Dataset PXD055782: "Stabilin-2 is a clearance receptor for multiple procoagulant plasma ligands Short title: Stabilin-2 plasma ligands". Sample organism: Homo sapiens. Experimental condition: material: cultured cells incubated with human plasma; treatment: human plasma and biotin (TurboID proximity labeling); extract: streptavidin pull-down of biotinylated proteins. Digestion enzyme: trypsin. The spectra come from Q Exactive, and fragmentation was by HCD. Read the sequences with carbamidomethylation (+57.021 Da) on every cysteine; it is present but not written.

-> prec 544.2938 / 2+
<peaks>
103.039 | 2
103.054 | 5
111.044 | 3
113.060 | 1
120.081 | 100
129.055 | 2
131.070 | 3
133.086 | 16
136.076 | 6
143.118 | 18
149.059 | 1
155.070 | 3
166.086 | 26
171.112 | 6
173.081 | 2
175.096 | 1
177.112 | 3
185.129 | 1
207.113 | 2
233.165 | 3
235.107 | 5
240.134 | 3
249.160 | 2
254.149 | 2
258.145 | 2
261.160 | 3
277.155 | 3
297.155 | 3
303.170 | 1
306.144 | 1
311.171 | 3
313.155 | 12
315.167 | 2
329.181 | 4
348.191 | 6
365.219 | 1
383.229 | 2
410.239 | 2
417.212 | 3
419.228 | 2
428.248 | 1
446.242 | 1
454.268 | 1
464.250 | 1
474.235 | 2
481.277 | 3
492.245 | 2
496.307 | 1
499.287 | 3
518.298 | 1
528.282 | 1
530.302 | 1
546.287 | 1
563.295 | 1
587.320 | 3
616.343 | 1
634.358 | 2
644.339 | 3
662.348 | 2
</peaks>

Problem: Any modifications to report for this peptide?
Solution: Nope.

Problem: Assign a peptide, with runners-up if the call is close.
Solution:
1) AVGSIAYLFF: near certain

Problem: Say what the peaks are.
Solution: 166.086 = y1 +F; 313.155 = y2 +F; 171.112 = b2 +AV; 315.167 = b4 +GS; 428.248 = b5 +I; 499.287 = b6 +A; 662.348 = b7 +Y; 297.155 = b4-18; 410.239 = b5-18; 481.277 = b6-18; 644.339 = b7-18; 143.118 = a2; 634.358 = a7; 185.129 = int. IA; 207.113 = int. AY-28; 233.165 = int. LF-28; 235.107 = int. AY; 240.134 = int. GSI-18; 249.160 = int. YL-28; 258.145 = int. GSI; 261.160 = int. LF; 277.155 = int. YL; 329.181 = int. GSIA; 348.191 = int. IAY; 120.081 = imm F; 136.076 = imm Y

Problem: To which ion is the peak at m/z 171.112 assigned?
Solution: The peak at m/z 171.112 belongs to b2, i.e. the first 2 residues (AV), charge 1+.

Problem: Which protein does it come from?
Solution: Low-density lipoprotein receptor (LDLR, P01130), residues 394 to 403.